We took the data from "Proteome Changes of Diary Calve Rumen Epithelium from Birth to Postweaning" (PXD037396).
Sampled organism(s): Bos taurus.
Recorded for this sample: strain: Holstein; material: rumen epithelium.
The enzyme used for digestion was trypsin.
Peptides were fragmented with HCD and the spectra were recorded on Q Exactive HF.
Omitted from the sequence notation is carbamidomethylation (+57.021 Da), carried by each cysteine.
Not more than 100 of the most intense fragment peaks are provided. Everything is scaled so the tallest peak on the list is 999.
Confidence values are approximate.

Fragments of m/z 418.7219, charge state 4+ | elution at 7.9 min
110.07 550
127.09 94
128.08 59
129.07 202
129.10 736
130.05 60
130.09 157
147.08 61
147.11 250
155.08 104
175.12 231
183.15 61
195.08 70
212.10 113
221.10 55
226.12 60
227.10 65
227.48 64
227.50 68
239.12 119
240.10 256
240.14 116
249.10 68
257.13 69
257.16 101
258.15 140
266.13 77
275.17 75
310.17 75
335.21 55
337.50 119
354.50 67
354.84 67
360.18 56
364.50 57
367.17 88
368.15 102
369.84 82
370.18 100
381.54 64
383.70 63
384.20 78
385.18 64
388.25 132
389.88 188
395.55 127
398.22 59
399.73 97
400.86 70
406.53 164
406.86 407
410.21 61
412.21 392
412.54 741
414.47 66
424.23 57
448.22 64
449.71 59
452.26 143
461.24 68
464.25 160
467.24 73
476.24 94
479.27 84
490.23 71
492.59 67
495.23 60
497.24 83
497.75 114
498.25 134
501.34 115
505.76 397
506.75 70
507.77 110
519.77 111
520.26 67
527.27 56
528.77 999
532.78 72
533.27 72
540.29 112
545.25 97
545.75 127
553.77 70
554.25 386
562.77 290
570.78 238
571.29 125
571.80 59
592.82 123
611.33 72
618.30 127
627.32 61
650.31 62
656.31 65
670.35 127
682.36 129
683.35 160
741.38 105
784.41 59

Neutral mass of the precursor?
Multiplying (m/z − 1.00728) by 4 gives a neutral mass of 1670.858 Da.

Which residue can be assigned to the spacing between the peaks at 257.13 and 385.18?
The spacing of 128.05 matches glutamine (Q), whose residue mass is 128.06.

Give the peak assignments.
y1	147.11
y2	275.17
y3	388.25
y4	501.34
y7++	452.26
b2	257.13
b3	385.18
y1-H2O	129.10
y1-NH3	130.09
y2-H2O	257.16
y2-NH3	258.15
y8-NH3++	507.77
y9-NH3++	571.80
b2-H2O	239.12
b2-NH3	240.10
b3-H2O	367.17
b3-NH3	368.15
b4-H2O	495.23
prec-NH3++++	414.47
imm(H)	110.07

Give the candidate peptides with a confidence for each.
{"QQQQQQHQHLLQK": "99%"}

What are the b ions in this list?
b2 and b3.

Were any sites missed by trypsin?
Zero missed sites.